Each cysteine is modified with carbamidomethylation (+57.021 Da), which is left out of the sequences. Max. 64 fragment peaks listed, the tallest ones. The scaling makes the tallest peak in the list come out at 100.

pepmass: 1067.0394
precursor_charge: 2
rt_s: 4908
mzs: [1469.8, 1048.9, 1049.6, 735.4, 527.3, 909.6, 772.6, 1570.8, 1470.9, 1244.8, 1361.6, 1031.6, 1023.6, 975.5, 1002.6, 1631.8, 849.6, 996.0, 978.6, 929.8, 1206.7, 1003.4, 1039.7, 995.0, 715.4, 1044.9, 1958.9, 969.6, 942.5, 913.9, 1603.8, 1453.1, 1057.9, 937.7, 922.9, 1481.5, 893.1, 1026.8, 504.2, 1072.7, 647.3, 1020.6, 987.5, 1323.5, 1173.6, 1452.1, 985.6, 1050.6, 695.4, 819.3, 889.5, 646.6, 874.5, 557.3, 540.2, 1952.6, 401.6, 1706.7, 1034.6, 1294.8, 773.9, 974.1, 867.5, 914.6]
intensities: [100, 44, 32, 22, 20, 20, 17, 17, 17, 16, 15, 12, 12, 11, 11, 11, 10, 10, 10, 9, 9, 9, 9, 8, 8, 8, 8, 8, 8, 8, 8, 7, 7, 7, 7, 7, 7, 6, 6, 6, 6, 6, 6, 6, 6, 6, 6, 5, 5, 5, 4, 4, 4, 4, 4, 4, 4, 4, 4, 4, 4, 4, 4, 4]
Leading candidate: AAEQYTPQATYHGNVTLLR
Estimated probability: 0.99
Calculated monoisotopic mass: 2132.0651 Da; Intensity explained: 47%; Bonds covered: 12 of 18; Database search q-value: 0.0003; Observed mass: 2132.064 Da
Interpreted peaks: b6-NH3 647.3; y6 715.4; y13++ 735.4; y7 772.6; b8 889.5; y8 909.6; b9-H2O 942.5; y17++ 996.0; y18++ 1031.6; y9 1072.7; y10 1173.6; b11-H2O 1206.7; y11 1244.8; b12 1361.6; y13 1469.8; y13 iso1 1470.9; y14 1570.8; a15 1603.8; b15 1631.8; b18 1958.9

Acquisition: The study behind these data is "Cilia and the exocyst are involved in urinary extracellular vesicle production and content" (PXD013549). The biological material was derived from Canis lupus familiaris. Proteins were cut into peptides with trypsin. The instrument in this experiment was LTQ Orbitrap Elite. The fragment scans are low resolution (about ±0.5 m/z).